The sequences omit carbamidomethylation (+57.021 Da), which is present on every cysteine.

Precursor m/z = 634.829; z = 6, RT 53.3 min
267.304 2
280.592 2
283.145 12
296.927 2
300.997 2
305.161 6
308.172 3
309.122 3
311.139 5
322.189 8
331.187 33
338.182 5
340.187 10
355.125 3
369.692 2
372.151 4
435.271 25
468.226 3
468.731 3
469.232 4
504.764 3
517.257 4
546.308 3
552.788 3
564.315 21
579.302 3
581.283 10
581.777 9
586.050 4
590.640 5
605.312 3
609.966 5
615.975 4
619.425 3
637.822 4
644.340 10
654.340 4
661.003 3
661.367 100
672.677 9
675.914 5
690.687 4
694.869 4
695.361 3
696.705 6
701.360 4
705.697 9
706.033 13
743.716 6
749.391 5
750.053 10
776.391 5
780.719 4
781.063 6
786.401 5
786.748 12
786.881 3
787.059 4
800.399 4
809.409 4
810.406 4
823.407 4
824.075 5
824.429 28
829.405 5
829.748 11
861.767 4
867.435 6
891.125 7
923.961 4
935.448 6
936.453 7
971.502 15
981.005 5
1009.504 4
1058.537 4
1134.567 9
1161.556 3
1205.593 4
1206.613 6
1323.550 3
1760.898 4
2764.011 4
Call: LHSMKEGIHAQQKEPMIGVNQELAYFYPELFR
How sure: confident
Molecular formula: C173H263N45O48S2; Monoisotopic mass: 3802.8964 Da; Share of listed intensity explained: 61%; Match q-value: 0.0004; From protein: Alpha-S1-casein (CSN1S1, P02662); Location: 135-166; Protein's organism: Bos taurus
Marked peaks: 661.367 [y5]; 331.187 [y5 2+]; 824.429 [y6]; 435.271 [y3]; 564.315 [y4]; 971.502 [y7]; 706.033 [b19 3+ isotope]; 283.145 [internal-YF-CO]; 340.187 [internal-PEL]; 644.340 [y5-NH3]; 1134.567 [y8]; 705.697 [b19 3+]; 672.677 [b18 3+]; 322.189 [y2]; 743.716 [b20 3+]; 305.161 [y2-NH3]; 338.182 [b3]; 786.401 [b21 3+]; 829.405 [b22 3+]; 311.139 [internal-YF]; 1205.593 [y9]; 800.399 [b14-H2O 2+]; 469.232 [b4]; 809.409 [b14 2+]; 615.975 [b16 3+]; 372.151 [internal-NQE]; 517.257 [b9 2+]; 579.302 [b5-H2O]; 546.308 [y4-H2O]; 308.172 [internal-GIH]; 552.788 [b10 2+]

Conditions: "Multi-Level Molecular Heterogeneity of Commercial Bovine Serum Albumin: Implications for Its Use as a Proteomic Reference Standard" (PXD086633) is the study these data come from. Sampled organism(s): Bos taurus. Experimental condition: material: commercial serum albumin preparation; commercial source: Amersham/GE Healthcare; extract: reduced, carbamidomethylated, trypsin digest. The enzyme used for digestion was trypsin. The mass spectrometer used was Q Exactive, with HCD as the fragmentation method.